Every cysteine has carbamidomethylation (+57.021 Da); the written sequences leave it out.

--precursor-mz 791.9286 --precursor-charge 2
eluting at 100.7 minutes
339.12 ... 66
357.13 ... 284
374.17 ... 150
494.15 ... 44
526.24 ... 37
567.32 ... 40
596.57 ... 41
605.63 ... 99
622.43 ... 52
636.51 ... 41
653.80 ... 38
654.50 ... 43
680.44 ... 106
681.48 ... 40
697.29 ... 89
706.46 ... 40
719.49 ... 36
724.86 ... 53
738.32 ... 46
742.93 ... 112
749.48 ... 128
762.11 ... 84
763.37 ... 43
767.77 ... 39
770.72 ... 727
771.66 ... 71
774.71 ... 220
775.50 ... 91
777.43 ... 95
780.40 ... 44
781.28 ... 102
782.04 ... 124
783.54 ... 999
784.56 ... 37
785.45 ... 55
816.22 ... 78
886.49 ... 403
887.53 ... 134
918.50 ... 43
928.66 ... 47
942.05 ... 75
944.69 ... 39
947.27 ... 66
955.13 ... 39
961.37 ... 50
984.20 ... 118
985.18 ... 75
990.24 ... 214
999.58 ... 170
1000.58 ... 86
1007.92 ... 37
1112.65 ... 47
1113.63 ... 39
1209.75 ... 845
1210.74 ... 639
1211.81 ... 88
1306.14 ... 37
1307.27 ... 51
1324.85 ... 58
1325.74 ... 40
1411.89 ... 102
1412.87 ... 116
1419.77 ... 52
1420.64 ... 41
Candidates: {"[Carbamyl]-KSDPLLTYQAYLK": "85%"}
Monoisotopic mass: 1581.8403 Da
Bonds covered: 8 of 12
From protein: 2-oxoisovalerate dehydrogenase subunit alpha (bfmBAA, P37940)
Protein's organism: Bacillus subtilis
Neutral mass: 1581.843 Da
Ion assignments:
y5 622.43
y6 785.45
y7 886.49
y8 999.58
y9 1112.65
y10 1209.75
y10(2+) 605.63
y11 1324.85
y12 1411.89
y12(2+) 706.46
b3 374.17
b3-17 357.13
b5-17 567.32
b6-17 680.44
b7-18 780.40
b12-17 1419.77
b6-17 isotope 681.48
y7 isotope 887.53
y8 isotope 1000.58
y9 isotope 1113.63
y10 isotope 1210.74
y11 isotope 1325.74
b12-17 isotope 1420.64

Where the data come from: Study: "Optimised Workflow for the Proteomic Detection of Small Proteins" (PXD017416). Biological source: Bacillus subtilis subsp. subtilis str. 168. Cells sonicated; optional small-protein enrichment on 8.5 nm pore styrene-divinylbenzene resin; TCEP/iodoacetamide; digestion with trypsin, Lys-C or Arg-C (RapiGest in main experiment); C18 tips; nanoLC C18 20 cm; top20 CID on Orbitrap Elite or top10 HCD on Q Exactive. Sample conditions: strain: 168 trp+; material: cells; extract: Lys-C digest; method: LTQ Orbitrap Elite, CID. Cleavage enzyme: trypsin. Tandem mass spectra were obtained by CID. The fragment scans are low resolution (about ±0.5 m/z).